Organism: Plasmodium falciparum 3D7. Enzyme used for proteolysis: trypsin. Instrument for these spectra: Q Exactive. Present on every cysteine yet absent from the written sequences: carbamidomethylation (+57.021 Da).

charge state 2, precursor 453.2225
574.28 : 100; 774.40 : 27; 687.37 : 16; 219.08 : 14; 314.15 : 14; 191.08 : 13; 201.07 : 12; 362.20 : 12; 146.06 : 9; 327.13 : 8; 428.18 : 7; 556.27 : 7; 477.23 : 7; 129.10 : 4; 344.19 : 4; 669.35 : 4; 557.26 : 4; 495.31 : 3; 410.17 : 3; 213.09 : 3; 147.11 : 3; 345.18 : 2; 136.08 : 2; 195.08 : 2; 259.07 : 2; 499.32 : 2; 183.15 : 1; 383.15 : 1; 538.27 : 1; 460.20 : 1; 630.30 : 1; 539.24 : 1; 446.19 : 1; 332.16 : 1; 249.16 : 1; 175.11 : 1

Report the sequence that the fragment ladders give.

The precursor's neutral mass is 904.430 Da, given m/z 453.2225 and charge 2+.

y ions: C-terminus first, starting mass water plus a proton (19.018):
y1 147.11: +128.09 = K
y3 362.20: +215.09 = a gap consistent with N + T, or Q + S
y4 477.23: +115.03 = D
y5 574.28: +97.05 = P
y6 687.37: +113.09 = L/I
y7 774.40: +87.03 = S
From the last y ion to the whole peptide (MH+): 131.04 = M

Stepping through the b ions from the N-terminus, beginning from a proton (1.007):
b2 219.08: +218.07 = a gap consistent with A + M(+15.99), or M + S
b3 332.16: +113.08 = L/I

The steps fix MSLPD<215.09>K, where a mass stands for residues that they leave open. Leu and Ile weigh the same, so both are written L.

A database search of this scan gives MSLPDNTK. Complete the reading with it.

215.09 Da is NT, whose residues add up to 215.091.
The whole peptide comes to 904.432 Da, against 904.430 measured.

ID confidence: confident, 99%
Explained peaks:
| m/z | ion |
|---|---|
| 574.28 | y5 |
| 774.40 | y7 |
| 687.37 | y6 |
| 219.08 | b2 |
| 314.15 | b3-H2O |
| 191.08 | a2 |
| 201.07 | b2-H2O |
| 362.20 | y3 |
| 327.13 | int(PDN) |
| 428.18 | int(PDNT) |
| 556.27 | y5-H2O |
| 477.23 | y4 |
| 344.19 | y6++ |
| 669.35 | y6-H2O |
| 557.26 | y5-NH3 |
| 213.09 | int(PD) |
| 147.11 | y1 |
| 345.18 | y3-NH3 |
| 460.20 | y4-NH3 |
| 332.16 | b3 |